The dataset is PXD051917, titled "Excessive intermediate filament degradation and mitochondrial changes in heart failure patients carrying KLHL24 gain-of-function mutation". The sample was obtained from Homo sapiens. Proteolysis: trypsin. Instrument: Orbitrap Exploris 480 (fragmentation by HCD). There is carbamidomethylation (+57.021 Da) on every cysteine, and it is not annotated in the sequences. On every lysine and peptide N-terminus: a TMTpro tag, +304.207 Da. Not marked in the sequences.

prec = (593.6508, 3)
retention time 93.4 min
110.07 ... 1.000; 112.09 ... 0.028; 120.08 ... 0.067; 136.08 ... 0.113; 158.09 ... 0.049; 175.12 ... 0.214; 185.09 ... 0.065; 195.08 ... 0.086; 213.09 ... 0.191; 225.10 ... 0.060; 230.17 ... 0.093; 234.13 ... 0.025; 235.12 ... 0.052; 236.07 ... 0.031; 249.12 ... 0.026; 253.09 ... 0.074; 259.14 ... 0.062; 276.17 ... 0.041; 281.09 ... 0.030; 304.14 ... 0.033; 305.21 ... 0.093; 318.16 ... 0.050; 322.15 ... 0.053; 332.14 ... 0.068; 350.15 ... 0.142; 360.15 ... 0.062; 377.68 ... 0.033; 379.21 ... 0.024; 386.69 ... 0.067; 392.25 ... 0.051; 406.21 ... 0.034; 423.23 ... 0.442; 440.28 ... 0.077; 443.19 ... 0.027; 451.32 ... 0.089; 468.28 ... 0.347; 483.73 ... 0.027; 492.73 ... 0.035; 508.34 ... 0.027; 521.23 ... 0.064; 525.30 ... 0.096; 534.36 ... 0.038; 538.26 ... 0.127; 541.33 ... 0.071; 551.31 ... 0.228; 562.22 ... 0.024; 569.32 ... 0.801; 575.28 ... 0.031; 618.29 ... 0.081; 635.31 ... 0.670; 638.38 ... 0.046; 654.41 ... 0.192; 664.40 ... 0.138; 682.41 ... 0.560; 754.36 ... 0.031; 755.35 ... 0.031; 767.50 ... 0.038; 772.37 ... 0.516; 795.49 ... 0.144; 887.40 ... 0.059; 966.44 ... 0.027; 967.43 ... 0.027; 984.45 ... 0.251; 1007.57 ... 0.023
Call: YTLIPDHPDFTR
Confidence: 99%
Monoisotopic mass: 1777.9324 Da
Matched intensity: 90%
Protein match: Nebulin-related-anchoring protein (NRAP, Q86VF7)
Organism: Homo sapiens
Peak identities: 110.07 (imm. H); 569.32 (b2); 635.31 (y5); 682.41 (b3); 772.37 (y6); 423.23 (y3); 468.28 (b1); 984.45 (y8); 551.31 (b2-H2O); 175.12 (y1); 654.41 (a3); 213.09 (internal PD); 795.49 (b4); 350.15 (internal PDH); 664.40 (b3-H2O); 538.26 (y4); 136.08 (imm. Y); 305.21 (intact tag); 618.29 (y5-NH3); 440.28 (a1); 253.09 (internal DH); 541.33 (a2); 386.69 (y6++); 120.08 (imm. F); 185.09 (internal PD-CO); 521.23 (y4-NH3); 360.15 (internal PDF); 259.14 (y2-NH3); 225.10 (internal DH-CO); 887.40 (y7); 235.12 (internal HP); 318.16 (y5++); 158.09 (y1-NH3); 276.17 (y2); 767.50 (a4); 492.73 (y8++); 406.21 (y3-NH3); 377.68 (y6-H2O++); 755.35 (y6-NH3); 754.36 (y6-H2O); 112.09 (imm. R-NH3); 967.43 (y8-NH3); 483.73 (y8-H2O++); 966.44 (y8-H2O); 249.12 (internal FT); 562.22 (internal PDHPD); 1007.57 (b6)